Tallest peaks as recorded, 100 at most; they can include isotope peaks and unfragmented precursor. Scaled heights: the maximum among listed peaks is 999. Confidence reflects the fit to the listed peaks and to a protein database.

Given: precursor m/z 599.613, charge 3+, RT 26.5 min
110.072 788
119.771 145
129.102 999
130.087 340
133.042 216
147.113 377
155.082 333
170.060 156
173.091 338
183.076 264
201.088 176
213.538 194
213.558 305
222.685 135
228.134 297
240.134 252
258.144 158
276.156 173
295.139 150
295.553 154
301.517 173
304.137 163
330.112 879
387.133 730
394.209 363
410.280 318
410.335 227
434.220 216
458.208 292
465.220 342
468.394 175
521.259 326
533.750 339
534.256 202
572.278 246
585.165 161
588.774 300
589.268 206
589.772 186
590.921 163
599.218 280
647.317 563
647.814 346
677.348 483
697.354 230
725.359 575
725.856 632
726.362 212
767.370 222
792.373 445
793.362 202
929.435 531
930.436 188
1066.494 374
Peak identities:
| m/z | ion |
|---|---|
| 147.113 | y1 |
| 276.156 | y2 |
| 521.259 | y5 |
| 677.348 | y7 |
| 792.373 | y8 |
| 929.435 | y9 |
| 465.220 | y9^2 |
| 1066.494 | y10 |
| 533.750 | y10^2 |
| 647.317 | y12^2 |
| 725.359 | y14^2 |
| 201.088 | b2 |
| 129.102 | y1-H2O |
| 130.087 | y1-NH3 |
| 258.144 | y2-H2O |
| 588.774 | y11-H2O^2 |
| 589.268 | y11-NH3^2 |
| 183.076 | b2-H2O |
| 330.112 | b3-H2O |
| 387.133 | b4-H2O |
| 173.091 | a2 |
| 228.134 | internal VQ |
| 110.072 | imm. H |
| 534.256 | y10^2 isotope |
| 589.772 | y11-NH3^2 isotope |
| 647.814 | y12^2 isotope |
| 725.856 | y14^2 isotope |
| 726.362 | y14^2 2nd isotope |
| 930.436 | y9 isotope |
Match: EAM(ox)GVVQHHDGVSGTEK
Certainty: very strong
PTMs: oxidation on M3
Explained intensity: 68%
Backbone bonds with an ion: 10 of 16
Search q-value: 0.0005
Order not fixed by the main ion series: E1-A2, G4-V5, V6-Q7, G11-V12, S13-T15

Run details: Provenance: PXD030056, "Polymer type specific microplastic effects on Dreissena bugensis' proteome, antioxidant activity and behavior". Origin (species): Dreissena rostriformis bugensis. Sample conditions: material: digestive gland. Digest: trypsin. Acquisition instrument: Q Exactive HF-X.